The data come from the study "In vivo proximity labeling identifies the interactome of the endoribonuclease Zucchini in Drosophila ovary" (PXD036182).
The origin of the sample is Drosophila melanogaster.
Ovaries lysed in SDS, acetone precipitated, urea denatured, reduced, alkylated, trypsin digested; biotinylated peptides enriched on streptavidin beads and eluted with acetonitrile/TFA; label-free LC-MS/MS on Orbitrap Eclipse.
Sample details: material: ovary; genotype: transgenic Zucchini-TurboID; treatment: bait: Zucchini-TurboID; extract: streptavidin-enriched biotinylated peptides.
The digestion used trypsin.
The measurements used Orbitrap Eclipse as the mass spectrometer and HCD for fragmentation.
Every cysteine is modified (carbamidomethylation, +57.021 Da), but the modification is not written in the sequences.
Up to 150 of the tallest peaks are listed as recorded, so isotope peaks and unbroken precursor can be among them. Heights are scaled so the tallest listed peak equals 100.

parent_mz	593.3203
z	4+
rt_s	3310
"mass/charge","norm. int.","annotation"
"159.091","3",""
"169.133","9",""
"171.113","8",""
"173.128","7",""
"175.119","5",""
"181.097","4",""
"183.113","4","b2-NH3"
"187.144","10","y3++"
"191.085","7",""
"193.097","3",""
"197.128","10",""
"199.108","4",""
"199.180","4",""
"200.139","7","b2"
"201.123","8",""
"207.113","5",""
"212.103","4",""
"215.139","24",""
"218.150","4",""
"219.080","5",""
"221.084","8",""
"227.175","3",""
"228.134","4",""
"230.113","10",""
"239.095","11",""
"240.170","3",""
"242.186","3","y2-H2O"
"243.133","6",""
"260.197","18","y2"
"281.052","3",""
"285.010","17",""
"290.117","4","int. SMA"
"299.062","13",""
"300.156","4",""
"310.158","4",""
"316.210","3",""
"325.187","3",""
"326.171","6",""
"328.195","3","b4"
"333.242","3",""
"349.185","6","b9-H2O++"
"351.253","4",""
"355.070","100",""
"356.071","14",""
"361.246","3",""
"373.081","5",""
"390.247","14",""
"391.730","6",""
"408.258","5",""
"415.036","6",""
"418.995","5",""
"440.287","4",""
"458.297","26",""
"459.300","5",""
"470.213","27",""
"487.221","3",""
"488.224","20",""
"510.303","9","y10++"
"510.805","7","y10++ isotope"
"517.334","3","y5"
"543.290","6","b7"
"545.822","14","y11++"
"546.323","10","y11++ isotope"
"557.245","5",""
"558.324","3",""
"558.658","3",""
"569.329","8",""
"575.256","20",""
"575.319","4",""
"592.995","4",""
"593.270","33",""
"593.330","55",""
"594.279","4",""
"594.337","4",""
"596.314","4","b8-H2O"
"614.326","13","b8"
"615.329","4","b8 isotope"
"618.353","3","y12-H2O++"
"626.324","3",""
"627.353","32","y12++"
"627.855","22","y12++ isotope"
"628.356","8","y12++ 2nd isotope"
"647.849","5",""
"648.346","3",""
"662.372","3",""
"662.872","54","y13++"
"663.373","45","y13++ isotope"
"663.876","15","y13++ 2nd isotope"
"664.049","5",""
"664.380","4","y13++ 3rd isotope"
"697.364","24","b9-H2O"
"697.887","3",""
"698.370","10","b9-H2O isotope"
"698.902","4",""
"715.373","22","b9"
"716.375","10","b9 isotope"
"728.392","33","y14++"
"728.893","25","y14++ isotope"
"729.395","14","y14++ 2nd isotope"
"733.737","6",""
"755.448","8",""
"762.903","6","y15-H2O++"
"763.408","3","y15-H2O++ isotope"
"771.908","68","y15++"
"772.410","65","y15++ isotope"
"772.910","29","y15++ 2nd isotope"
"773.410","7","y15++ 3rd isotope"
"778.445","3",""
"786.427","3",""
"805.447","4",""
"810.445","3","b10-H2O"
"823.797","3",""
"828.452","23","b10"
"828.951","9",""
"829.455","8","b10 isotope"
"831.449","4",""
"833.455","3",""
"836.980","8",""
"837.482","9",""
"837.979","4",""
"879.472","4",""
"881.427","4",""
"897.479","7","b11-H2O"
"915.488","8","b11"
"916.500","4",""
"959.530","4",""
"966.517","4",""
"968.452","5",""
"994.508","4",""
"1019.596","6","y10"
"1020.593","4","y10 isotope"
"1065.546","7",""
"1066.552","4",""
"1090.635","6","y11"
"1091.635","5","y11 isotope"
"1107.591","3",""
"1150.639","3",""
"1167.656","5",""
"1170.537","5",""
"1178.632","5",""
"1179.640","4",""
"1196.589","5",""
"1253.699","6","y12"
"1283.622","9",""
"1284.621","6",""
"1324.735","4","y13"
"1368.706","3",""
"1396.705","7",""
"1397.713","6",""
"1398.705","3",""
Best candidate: AKAGAGSATLSMAYAGARFAGSLLK (0.99)
Precursor mass error: -0.2 ppm | Bonds covered: 14 of 24 | Protein match: Malate dehydrogenase, mitochondrial (Mdh2, Q9VEB1) | Observed mass: 2369.252 Da | Stretches of unproven order: A1-K2, A3-G4, A5-S7, G16-A20, G21-S22, L24-K25